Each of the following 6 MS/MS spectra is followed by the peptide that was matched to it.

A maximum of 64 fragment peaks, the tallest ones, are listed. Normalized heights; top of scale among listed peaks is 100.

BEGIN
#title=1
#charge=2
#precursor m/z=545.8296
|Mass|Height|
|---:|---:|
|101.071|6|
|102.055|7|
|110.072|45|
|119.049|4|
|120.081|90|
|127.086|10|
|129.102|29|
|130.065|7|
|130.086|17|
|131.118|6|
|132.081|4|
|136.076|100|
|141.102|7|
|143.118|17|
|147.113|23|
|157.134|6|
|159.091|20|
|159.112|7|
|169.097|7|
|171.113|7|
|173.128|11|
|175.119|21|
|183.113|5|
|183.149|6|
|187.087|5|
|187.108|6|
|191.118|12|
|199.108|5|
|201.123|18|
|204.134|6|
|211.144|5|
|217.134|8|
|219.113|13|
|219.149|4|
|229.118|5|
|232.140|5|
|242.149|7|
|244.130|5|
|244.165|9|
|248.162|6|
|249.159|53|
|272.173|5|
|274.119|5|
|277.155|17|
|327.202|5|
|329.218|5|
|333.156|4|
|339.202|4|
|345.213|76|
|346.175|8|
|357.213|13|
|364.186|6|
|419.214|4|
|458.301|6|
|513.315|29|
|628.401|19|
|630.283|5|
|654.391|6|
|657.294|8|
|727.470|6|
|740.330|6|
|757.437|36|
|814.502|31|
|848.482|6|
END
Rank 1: LYSVGLIPTK [very high, 99%]
Mods: none; Molecular formula: C52H87N11O14; Matched intensity: 45%; Backbone bonds with an ion: 7 of 9
Matched peaks: 129.102 y1-H2O+ | 130.086 y1-NH3+ | 136.076 Y immonium | 147.113 y1+ | 244.130 int(SVG) | 248.162 y2+ | 249.159 a2+ | 277.155 b2+ | 327.202 y3-H2O+ | 345.213 y3+ | 346.175 b3-H2O+ | 357.213 int(SVGL) | 364.186 b3+ | 458.301 y4+ | 628.401 y6+ | 727.470 y7+ | 814.502 y8+

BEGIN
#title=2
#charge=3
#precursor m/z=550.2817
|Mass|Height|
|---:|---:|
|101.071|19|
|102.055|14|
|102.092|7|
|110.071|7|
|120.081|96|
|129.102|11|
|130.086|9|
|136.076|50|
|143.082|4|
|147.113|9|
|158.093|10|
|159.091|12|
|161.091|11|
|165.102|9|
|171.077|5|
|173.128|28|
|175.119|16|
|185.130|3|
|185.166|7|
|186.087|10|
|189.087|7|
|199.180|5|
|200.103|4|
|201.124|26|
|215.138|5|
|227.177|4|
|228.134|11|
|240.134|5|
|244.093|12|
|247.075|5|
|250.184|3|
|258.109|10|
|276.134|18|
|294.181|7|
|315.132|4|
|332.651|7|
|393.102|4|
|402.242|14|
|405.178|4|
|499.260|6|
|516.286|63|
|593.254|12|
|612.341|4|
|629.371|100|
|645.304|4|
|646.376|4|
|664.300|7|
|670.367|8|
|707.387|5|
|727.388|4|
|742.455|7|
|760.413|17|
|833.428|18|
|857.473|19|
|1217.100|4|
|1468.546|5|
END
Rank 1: STFQEAQDILNNLR [very high, 99%]
Mods: none; Molecular formula: C70H113N21O25; Matched intensity: 62%; Backbone bonds with an ion: 9 of 13
Matched peaks: 101.071 Q immonium | 102.055 E immonium | 120.081 F immonium | 158.093 y1-NH3+ | 161.091 a2+ | 171.077 b2-H2O+ | 175.119 y1+ | 189.087 b2+ | 199.180 int(IL-CO) | 200.103 int(AQ) | 227.177 int(IL) | 228.134 int(LN) | 244.093 int(QD) | 258.109 int(QE) | 276.134 int(FQ) | 315.132 int(AQD) | 402.242 y3+ | 405.178 int(FQE) | 499.260 y4-NH3+ | 516.286 y4+ | 593.254 b5+ | 612.341 y5-NH3+ | 629.371 y5+ | 664.300 b6+ | 742.455 y6+ | 857.473 y7+

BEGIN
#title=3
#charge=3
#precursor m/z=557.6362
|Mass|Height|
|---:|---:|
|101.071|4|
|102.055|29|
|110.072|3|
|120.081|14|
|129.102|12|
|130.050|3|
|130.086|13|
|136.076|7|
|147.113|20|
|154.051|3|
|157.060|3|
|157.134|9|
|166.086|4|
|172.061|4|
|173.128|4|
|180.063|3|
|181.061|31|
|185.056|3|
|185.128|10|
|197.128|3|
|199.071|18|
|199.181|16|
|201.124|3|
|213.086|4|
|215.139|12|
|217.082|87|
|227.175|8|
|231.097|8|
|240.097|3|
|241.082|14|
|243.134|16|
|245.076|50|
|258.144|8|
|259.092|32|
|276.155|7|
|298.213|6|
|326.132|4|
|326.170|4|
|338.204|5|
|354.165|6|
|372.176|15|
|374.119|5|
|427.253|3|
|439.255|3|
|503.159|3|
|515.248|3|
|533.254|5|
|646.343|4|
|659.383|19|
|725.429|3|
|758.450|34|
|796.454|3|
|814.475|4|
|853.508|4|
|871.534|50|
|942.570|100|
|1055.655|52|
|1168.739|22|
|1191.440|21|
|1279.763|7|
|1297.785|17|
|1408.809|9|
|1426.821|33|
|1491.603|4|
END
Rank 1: DEEELIALVNRIEK [very high, 99%]
Mods: none; Molecular formula: C72H123N19O26; Matched intensity: 80%; Backbone bonds with an ion: 10 of 13
Matched peaks: 102.055 E immonium | 129.102 y1-H2O+ | 130.086 y1-NH3+ | 147.113 y1+ | 157.134 int(IA-CO) | 185.128 int(IA) | 199.181 int(LI-CO) | 215.139 int(EL-CO) | 217.082 a2+ | 227.175 int(LI) | 231.097 int(EE-CO) | 241.082 int(EE-H2O) | 243.134 int(EL) | 245.076 b2+ | 258.144 y2-H2O+ | 259.092 int(EE) | 276.155 y2+ | 298.213 int(LIA) | 354.165 int(EEL-H2O) | 372.176 int(EEL) | 374.119 b3+ | 427.253 int(ELIA) | 503.159 b4+ | 659.383 y5+ | 758.450 y6+ | 871.534 y7+ | 942.570 y8+ | 1055.655 y9+ | 1168.739 y10+ | 1279.763 y11-H2O+ | 1297.785 y11+ | 1408.809 y12-H2O+ | 1426.821 y12+

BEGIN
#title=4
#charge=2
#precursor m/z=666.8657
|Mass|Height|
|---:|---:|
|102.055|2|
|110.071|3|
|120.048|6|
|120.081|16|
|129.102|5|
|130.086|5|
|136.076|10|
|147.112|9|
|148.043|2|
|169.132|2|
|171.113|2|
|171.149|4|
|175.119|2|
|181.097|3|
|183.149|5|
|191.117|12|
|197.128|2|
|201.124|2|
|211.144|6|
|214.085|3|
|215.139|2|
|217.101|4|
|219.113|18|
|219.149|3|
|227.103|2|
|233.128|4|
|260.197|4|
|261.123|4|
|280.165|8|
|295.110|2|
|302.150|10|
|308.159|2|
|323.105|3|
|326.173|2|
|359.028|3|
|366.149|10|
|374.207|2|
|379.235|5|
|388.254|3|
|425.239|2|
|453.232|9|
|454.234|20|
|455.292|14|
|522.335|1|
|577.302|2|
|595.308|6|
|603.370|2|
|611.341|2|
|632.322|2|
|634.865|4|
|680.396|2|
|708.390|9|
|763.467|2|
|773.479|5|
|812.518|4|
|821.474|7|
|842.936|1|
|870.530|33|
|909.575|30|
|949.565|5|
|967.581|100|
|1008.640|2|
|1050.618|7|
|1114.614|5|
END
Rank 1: AFM(+15.99)PPGLTEIIK [very high, 99%]
Mods: oxidation on M3; Molecular formula: C62H101N13O17S; Matched intensity: 57%; Backbone bonds with an ion: 7 of 11
Matched peaks: 102.055 E immonium | 120.081 F immonium | 129.102 y1-H2O+ | 130.086 y1-NH3+ | 147.112 y1+ | 171.113 int(GL) | 191.117 a2+ | 197.128 int(LT-H2O) | 215.139 int(LT) | 219.113 b2+ | 260.197 y2+ | 295.110 int(FM(+15.99)) | 302.150 b3-CH4SO+ | 366.149 b3+ | 595.308 int(PPGLTE) | 603.370 y5+ | 611.341 int(PGLTEI) | 634.865 prec-CH4SO++ | 773.479 y7+ | 870.530 y8+ | 949.565 y9-H2O+ | 967.581 y9+ | 1050.618 y10-CH4SO+ | 1114.614 y10+

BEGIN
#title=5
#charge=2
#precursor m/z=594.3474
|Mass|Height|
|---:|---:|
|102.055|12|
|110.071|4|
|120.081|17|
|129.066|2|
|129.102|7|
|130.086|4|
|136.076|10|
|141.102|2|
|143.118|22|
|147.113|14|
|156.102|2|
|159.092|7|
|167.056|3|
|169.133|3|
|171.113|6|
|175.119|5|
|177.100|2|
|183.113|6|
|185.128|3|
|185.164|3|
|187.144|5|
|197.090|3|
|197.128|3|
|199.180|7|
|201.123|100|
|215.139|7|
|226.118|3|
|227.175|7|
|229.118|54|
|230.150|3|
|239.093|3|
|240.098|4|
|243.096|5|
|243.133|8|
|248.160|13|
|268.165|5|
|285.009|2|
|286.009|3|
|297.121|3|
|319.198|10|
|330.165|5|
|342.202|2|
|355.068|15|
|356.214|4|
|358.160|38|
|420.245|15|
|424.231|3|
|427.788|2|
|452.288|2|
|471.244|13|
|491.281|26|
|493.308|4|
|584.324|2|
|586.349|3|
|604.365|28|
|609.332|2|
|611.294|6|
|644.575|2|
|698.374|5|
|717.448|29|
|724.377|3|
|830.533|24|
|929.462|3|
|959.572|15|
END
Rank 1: DLELLIATATK [very high, 99%]
Mods: none; Molecular formula: C53H94N12O18; Matched intensity: 71%; Backbone bonds with an ion: 9 of 10
Matched peaks: 102.055 E immonium | 129.102 y1-H2O+ | 130.086 y1-NH3+ | 147.113 y1+ | 185.128 int(IA) | 199.180 int(LL-CO) | 201.123 a2+ | 215.139 int(LE-CO) | 227.175 int(LL) | 229.118 b2+ | 230.150 y2-H2O+ | 243.133 int(LE) | 248.160 y2+ | 319.198 y3+ | 330.165 a3+ | 356.214 int(LEL) | 358.160 b3+ | 420.245 y4+ | 471.244 b4+ | 491.281 y5+ | 584.324 b5+ | 586.349 y6-H2O+ | 604.365 y6+ | 717.448 y7+ | 830.533 y8+ | 959.572 y9+

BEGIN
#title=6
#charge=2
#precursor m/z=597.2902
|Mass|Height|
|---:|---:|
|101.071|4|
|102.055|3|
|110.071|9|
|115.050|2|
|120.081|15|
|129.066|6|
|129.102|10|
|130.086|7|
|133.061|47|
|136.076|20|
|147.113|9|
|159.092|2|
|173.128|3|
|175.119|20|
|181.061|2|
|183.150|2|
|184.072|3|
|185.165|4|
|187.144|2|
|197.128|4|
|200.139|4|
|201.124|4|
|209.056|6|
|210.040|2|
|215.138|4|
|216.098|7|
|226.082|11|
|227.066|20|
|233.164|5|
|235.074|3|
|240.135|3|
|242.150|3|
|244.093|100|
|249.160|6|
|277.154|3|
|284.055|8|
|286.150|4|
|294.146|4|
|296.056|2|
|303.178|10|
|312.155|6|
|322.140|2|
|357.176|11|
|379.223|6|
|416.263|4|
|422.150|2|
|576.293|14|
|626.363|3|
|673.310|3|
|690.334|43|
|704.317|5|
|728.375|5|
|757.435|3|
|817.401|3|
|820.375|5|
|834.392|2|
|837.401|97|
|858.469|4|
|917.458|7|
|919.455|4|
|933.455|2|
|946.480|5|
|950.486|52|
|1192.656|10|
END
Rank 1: DQIFNC(+57.02)IQR [very high, 99%]
Mods: carbamidomethylation on C6; Molecular formula: C50H80N16O16S; Matched intensity: 63%; Backbone bonds with an ion: 7 of 8
Matched peaks: 101.071 Q immonium | 120.081 F immonium | 175.119 y1+ | 216.098 a2+ | 226.082 b2-H2O+ | 227.066 b2-NH3+ | 242.150 int(QI) | 244.093 b2+ | 286.150 y2-NH3+ | 303.178 y2+ | 357.176 b3+ | 416.263 y3+ | 422.150 int(FNC(+57.02)) | 576.293 y4+ | 673.310 y5-NH3+ | 690.334 y5+ | 820.375 y6-NH3+ | 837.401 y6+ | 933.455 y7-NH3+ | 950.486 y7+

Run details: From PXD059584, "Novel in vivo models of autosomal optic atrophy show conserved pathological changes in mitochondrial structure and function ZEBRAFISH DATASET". Organism: Danio rerio. Digestion of the proteins employed trypsin. The data come from Q Exactive. Multiply charged fragments may be listed at their singly charged m/z, since the data were charge-deconvoluted.